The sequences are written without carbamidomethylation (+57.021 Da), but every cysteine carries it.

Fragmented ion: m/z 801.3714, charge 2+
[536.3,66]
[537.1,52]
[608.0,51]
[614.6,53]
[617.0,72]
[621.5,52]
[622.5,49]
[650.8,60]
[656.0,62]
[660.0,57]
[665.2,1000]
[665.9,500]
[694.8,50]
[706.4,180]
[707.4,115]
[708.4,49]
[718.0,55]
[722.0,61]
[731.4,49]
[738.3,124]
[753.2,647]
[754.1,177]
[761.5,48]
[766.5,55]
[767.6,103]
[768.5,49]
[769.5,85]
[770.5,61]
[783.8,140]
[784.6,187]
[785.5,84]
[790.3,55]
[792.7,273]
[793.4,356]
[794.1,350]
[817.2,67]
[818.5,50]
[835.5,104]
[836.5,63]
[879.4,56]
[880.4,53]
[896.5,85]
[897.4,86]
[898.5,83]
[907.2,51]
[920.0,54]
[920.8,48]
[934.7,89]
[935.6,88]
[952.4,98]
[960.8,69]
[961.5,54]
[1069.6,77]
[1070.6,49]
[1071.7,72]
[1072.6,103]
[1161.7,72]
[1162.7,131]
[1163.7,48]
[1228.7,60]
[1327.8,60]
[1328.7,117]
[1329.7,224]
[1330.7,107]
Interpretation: CLPCHVEPAYVEK, probability 0.99
Modifications: only the fixed ones
Calculated mass: 1600.7378 Da
Mass error: -6.0 ppm
Bonds covered: 5 of 12
Protein match: Hexosyltransferase (CHLRE_02g119400v5, A0A2K3E3I5)
Protein's organism: Chlamydomonas reinhardtii
Order taken from the database: C1-L2, P3-C4, P8-K13
Peaks accounted for:
y11^2	665.2
y6	706.4
parent-H2O^2	792.7
parent-NH3^2	793.4
y7-NH3	818.5
y7	835.5
y7 iso1	836.5
b7	896.5
y8	934.7
y9	1071.7
y11	1328.7

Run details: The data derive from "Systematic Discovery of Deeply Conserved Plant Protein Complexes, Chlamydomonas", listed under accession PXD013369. The sample was prepared from Chlamydomonas reinhardtii. Digestion of the proteins employed trypsin. Fragment m/z values are accurate only to about 0.5.